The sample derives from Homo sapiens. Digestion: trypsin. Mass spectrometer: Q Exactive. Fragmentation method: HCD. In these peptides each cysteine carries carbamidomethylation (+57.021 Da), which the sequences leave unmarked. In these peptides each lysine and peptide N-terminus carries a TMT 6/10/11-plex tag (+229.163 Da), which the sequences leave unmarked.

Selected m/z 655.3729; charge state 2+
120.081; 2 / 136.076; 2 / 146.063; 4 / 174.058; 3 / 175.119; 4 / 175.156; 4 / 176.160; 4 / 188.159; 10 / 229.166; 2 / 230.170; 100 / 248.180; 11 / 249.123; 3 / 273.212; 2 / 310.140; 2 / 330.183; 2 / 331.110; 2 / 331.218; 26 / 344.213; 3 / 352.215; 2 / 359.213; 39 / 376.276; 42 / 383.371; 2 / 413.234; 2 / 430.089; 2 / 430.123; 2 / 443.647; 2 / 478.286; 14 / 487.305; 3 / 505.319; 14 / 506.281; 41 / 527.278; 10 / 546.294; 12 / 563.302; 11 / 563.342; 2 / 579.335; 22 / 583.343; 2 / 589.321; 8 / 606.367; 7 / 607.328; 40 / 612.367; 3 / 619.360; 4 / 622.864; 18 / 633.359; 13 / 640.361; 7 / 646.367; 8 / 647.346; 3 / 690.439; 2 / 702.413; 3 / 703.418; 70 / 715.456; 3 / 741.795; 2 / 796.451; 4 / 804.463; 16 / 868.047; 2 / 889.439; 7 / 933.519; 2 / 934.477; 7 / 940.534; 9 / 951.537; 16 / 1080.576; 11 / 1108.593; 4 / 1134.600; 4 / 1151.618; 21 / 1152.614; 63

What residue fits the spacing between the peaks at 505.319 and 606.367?
The observed gap, 101.048, agrees with the residue mass of threonine (T), 101.048.

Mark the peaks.
y1+ +K = 376.28; y2+ +E = 505.32; y3+ +T = 606.37; y4+ +P = 703.42; y4++ = 352.22; y5+ +T = 804.46; y6+ +F = 951.54; b1+ +E = 359.21; b2+ +F = 506.28; b3+ +T = 607.33; b6+ +PTE = 934.48; y2-H2O+ = 487.31; y6-H2O+ = 933.52; b3-H2O+ = 589.32; a1+ = 331.22; a2+ = 478.29; a3+ = 579.34; p-H2O++ = 646.37; int(FT) = 249.12; imm(F) = 120.08; whole tag = 230.17

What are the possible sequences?
EFTPTEK (prob. 99%)